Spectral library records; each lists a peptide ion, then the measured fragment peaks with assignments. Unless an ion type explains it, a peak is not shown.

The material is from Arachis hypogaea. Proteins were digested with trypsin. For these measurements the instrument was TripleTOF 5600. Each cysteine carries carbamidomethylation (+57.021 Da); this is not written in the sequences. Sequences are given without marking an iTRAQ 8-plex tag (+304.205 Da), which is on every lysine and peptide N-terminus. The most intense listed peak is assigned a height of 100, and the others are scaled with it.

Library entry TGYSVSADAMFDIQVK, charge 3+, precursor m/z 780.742
BEGIN PEAKS
#1 136.077[40] [imm. Y]
#2 451.318[100] [y1]
#3 626.338[17] [b3]
#4 661.426[16] [y3-NH3]
#5 678.452[17] [y3]
#6 794.434[14] [b5-H2O]
#7 812.434[25] [b5]
#8 899.473[13] [b6]
#9 906.563[22] [y5]
#10 1067.540[13] [b8-H2O]
#11 1085.547[22] [b8]
#12 1156.577[26] [b9]
END PEAKS
Posterior probability: 0.99